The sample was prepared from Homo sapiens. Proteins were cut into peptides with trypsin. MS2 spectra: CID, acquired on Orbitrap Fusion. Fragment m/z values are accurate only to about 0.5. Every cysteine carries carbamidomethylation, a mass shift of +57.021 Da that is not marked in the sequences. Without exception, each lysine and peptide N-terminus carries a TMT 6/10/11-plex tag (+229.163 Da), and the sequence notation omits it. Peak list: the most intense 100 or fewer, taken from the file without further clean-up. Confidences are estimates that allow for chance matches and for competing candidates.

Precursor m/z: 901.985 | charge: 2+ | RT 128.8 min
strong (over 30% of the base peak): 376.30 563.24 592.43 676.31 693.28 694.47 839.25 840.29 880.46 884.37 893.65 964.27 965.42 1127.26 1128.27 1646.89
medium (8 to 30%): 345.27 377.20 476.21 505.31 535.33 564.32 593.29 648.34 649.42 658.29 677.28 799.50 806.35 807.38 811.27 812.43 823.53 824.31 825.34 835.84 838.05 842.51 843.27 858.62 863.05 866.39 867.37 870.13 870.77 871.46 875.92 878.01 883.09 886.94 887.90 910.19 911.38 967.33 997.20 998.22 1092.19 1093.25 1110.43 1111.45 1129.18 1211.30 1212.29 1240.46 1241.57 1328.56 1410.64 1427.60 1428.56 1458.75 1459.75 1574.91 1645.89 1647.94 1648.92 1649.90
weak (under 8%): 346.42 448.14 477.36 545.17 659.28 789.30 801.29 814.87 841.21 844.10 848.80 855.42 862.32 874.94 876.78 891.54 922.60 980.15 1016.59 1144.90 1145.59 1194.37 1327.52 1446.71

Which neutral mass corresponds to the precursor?
A neutral mass of 1801.955 Da follows from (m/z − 1.00728) × 2.

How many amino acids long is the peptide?
Residues: 12.

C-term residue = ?
Lysine, K.

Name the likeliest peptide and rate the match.
DMSLYASLTSEK, 99%

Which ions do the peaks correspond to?
| m/z | ion |
|---|---|
| 376.30 | y(1) |
| 505.31 | y(2) |
| 592.43 | y(3) |
| 693.28 | y(4) |
| 806.35 | y(5) |
| 964.27 | y(7) |
| 1127.26 | y(8) |
| 1240.46 | y(9) |
| 1327.52 | y(10) |
| 1458.75 | y(11) |
| 345.27 | b(1) |
| 476.21 | b(2) |
| 563.24 | b(3) |
| 676.31 | b(4) |
| 839.25 | b(5) |
| 1110.43 | b(8) |
| 1427.60 | b(11) |
| 789.30 | y(5)-NH3 |
| 545.17 | b(3)-H2O |
| 658.29 | b(4)-H2O |
| 448.14 | a(2) |
| 535.33 | a(3) |
| 648.34 | a(4) |
| 811.27 | a(5) |
| 377.20 | y(1) isotope |
| 564.32 | b(3) isotope |
| 593.29 | y(3) isotope |
| 807.38 | y(5) isotope |
| 840.29 | b(5) isotope |
| 1111.45 | b(8) isotope |